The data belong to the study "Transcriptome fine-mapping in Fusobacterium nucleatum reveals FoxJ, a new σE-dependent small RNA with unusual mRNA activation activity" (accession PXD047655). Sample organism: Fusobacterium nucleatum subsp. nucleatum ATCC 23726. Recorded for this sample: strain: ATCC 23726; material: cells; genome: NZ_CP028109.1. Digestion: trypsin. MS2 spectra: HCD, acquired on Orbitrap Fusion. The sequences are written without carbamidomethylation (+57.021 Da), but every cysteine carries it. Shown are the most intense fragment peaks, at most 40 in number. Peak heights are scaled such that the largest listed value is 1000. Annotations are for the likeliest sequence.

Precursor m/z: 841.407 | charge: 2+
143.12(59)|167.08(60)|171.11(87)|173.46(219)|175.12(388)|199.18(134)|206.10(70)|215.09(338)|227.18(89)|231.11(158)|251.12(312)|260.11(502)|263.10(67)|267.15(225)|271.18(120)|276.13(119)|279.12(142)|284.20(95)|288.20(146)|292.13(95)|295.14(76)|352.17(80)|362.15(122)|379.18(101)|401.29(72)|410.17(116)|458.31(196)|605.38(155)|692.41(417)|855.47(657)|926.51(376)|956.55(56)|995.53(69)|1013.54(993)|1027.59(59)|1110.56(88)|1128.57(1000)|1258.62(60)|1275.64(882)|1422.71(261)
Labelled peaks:
mz,ion
143.12,int. GI-CO
171.11,int. GI
175.12,y1
199.18,int. II-CO
227.18,int. II
251.12,int. MF-CO
260.11,b3
263.10,int. FD
267.15,int. FF-CO
271.18,y2-NH3
279.12,int. MF
284.20,int. GII
288.20,y2
292.13,int. SFG
295.14,int. FF
401.29,y3
410.17,int. FFD
458.31,y4
605.38,y5
692.41,y6
855.47,y7
926.51,y8
995.53,y9-H2O
1013.54,y9
1110.56,y10-H2O
1128.57,y10
1275.64,y11
1422.71,y12
ID: GAMFFDSAYSFGIIR [firm]
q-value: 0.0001
From protein: 3-oxoacid CoA-transferase, B subunit (dxnH2, D5RCS1)
Residues: 82-96
Species: Fusobacterium nucleatum
Neutral mass: 1680.799 Da
Order not shown by the fragments: G1-M3